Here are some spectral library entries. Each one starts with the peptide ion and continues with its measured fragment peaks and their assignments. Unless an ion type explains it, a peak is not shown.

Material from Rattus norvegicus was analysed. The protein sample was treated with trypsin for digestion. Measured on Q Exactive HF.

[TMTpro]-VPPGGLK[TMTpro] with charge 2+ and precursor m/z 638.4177
{305.214, 25} = tag ion
{325.187, 3} = internal-PGGL
{376.288, 26} = a1
{404.283, 46} = b1
{422.240, 3} = internal-PPGGL
{451.320, 19} = y1
{501.336, 3} = b2
{564.404, 3} = y2
{621.425, 4} = y3
{678.447, 13} = y4
{775.500, 32} = y5
{872.552, 100} = y6
{1275.832, 5} = parent
Match confidence: firm

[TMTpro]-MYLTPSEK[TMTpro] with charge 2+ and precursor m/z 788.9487
{305.214, 14} = tag ion
{408.260, 11} = a1
{436.255, 36} = b1
{451.320, 19} = y1
{562.352, 2} = y2-H2O
{571.323, 7} = y7++
{580.362, 7} = y2
{599.318, 35} = b2
{684.408, 8} = a3
{712.402, 41} = b3
{746.438, 4} = y4-H2O
{764.447, 100} = y4
{785.455, 6} = a4
{795.440, 7} = b4-H2O
{813.450, 53} = b4
{847.484, 2} = y5-H2O
{865.495, 29} = y5
{960.568, 1} = y6-H2O
{978.579, 11} = y6
{997.533, 3} = b6
{1108.566, 1} = b7-H2O
{1123.630, 1} = y7-H2O
{1126.578, 7} = b7
{1141.642, 14} = y7
{1576.889, 89} = parent
Match confidence: firm

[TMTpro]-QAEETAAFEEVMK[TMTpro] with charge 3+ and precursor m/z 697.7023
{120.081, 50} = Imm-F
{173.092, 2} = internal-TA
{191.118, 7} = internal-AF-CO
{213.087, 7} = internal-ET-H2O
{219.113, 7} = internal-AF
{231.097, 3} = internal-ET
{241.082, 5} = internal-EE-H2O
{249.123, 7} = internal-FE-CO
{259.092, 12} = internal-EE
{277.118, 19} = internal-FE
{305.214, 5} = tag ion
{348.155, 3} = internal-AFE
{406.161, 10} = internal-FEE
{433.273, 12} = b1
{451.320, 56} = y1
{504.310, 16} = b2
{582.360, 87} = y2
{633.353, 33} = b3
{681.429, 28} = y3
{734.401, 2} = a4
{762.395, 40} = b4
{792.460, 4} = y4-H2O
{810.471, 20} = y4
{835.448, 2} = a5
{845.432, 76} = b5-H2O
{863.442, 51} = b5
{906.485, 4} = a6
{916.469, 73} = b6-H2O
{921.502, 3} = y5-H2O
{934.480, 60} = b6
{939.514, 11} = y5
{977.523, 4} = a7
{987.505, 8} = b7-H2O
{1005.517, 100} = b7
{1086.583, 5} = y6
{1124.592, 2} = a8
{1152.585, 10} = b8
{1281.629, 4} = b9
{1410.671, 4} = b10
Match confidence: firm